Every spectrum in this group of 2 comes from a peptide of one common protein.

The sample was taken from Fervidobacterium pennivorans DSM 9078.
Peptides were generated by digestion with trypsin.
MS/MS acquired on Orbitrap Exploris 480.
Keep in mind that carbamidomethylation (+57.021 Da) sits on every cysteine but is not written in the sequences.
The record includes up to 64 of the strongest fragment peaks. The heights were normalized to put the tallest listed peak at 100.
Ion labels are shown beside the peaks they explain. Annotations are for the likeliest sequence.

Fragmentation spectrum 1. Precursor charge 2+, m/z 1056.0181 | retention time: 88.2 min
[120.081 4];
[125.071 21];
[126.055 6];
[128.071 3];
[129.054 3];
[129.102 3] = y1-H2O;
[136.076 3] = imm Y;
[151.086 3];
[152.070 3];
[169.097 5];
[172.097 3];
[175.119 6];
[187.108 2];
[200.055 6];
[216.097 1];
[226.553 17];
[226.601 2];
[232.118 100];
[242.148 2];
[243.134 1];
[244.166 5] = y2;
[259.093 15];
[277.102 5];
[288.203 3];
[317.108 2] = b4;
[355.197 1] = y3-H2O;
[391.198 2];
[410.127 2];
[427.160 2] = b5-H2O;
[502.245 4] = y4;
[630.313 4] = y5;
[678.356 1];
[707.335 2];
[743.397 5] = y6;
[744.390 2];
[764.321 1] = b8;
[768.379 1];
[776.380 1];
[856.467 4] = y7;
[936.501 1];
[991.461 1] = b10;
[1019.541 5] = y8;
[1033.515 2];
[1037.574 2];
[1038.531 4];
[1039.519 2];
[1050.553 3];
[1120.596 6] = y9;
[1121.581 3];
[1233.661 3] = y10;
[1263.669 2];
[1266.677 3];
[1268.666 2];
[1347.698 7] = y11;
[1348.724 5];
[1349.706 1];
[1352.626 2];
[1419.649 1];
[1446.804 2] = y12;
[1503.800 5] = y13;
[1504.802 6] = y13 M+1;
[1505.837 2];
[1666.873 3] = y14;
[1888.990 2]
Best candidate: GDGSQYGVNLTYILQEEPK
Assignment confidence: very high

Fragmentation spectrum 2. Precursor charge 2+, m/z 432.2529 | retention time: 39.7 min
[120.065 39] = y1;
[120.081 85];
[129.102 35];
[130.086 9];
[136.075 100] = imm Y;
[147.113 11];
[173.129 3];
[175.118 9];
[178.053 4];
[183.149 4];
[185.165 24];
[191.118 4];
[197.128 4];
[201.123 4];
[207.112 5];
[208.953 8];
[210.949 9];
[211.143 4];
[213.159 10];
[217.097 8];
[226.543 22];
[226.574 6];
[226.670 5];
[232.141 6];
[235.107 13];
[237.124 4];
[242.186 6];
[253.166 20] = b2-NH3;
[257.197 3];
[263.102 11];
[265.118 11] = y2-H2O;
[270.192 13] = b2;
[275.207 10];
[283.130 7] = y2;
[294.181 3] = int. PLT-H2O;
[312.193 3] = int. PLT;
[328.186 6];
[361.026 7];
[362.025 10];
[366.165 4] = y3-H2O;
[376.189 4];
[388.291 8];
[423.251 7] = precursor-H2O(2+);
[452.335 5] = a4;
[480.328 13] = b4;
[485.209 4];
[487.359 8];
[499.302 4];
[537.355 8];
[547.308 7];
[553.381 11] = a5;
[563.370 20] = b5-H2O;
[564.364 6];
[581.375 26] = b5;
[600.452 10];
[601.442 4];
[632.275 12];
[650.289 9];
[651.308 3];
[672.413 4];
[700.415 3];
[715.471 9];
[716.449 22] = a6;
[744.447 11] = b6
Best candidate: LRPLTYT
Assignment confidence: high

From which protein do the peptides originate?
Glucose-1-phosphate thymidylylransferase, long form (Ferpe_1869, H9UEH5).

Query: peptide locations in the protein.
LRPLTYT (14-20), GDGSQYGVNLTYILQEEPK (66-84).

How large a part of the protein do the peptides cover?
Coverage by residue: 26 of 359 (7%).